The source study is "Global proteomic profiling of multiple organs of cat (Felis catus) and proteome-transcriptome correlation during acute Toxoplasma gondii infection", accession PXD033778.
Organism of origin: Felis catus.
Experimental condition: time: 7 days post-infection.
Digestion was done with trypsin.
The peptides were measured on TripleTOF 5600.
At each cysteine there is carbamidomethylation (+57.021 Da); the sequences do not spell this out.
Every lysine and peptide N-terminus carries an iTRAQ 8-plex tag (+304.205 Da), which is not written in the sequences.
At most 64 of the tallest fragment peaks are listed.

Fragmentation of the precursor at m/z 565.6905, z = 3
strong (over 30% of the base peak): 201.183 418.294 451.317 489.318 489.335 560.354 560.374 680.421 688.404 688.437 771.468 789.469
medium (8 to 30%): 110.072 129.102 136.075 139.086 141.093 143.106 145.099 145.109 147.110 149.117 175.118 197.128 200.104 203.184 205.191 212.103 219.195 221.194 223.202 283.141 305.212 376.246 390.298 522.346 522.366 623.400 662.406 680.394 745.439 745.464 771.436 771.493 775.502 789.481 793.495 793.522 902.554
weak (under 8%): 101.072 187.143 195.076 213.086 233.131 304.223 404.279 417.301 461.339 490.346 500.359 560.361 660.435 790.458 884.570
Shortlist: {"IAAQTLLGTAK": "99%"}
Molecular formula: C62[13C]14H135N19[15N]2O21
Monoisotopic mass: 1694.0552 Da
Precursor mass error: -3.2 ppm
Matched intensity: 47%
Backbone bonds with an ion: 10 of 10
From protein: Pyrroline-5-carboxylate reductase (PYCR3, A0ABI7VU80)
Location: 211-221
Species: Felis catus
Stretches of unproven order: none
Fragment annotation: 101.072 -> Q immonium, 200.104 -> int. AQ, 305.212 -> intact tag, 390.298 -> a1, 418.294 -> b1, 451.317 -> y1, 461.339 -> a2, 489.335 -> b2, 522.346 -> y2, 560.374 -> b3, 623.400 -> y3, 660.435 -> a4, 662.406 -> y4-H2O, 680.421 -> y4, 688.437 -> b4, 771.468 -> b5-H2O, 775.502 -> y5-H2O, 789.481 -> b5, 793.522 -> y5, 902.554 -> b6